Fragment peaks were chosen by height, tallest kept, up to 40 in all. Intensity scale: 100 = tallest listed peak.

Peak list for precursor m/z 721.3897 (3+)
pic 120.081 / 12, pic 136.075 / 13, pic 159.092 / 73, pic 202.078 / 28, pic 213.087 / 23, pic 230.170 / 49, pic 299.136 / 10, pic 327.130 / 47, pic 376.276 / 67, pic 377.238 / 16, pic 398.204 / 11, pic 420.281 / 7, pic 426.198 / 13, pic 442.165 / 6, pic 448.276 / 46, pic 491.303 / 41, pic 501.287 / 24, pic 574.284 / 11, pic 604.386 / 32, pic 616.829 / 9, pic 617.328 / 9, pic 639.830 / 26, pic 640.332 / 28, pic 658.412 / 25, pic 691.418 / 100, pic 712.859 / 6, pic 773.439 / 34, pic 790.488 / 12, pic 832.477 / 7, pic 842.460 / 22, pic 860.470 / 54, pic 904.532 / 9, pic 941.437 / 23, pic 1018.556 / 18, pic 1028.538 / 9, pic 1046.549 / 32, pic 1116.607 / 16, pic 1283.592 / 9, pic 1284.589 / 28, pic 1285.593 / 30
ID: [TMT6plex]-FAPLN[Deamidated]SWPDNVSLDK[TMT6plex]
Estimated probability: 99%
Alternatives: none
Modifications: a TMT 6/10/11-plex tag on the N-terminus, deamidation on N5 and a TMT 6/10/11-plex tag on K15
Calculated mass: 2161.1461 Da
Backbone bonds with an ion: 12 of 14
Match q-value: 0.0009
Precursor neutral mass: 2161.147 Da
Interpreted peaks:
120.08  Imm-F
159.09  Imm-W
213.09  int(PD)
230.17  whole tag
327.13  int(PDN)
376.28  y1
377.24  b1
420.28  a2
426.20  int(PDNV)
448.28  b2
491.30  y2
604.39  y3
658.41  b4
691.42  y4
773.44  b5
790.49  y5
832.48  a6
842.46  b6-H2O
860.47  b6
904.53  y6
1018.56  a7
1028.54  b7-H2O
1046.55  b7
1116.61  y8

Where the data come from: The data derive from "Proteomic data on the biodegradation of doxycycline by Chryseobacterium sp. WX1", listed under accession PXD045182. Species: Chryseobacterium sp. P567. Experimental condition: strain: WX1; material: cells; time: 24 h; medium: doxycycline degradation medium. enzyme=trypsin. Fragmentation was carried out by HCD, with Orbitrap Exploris 480 as the instrument.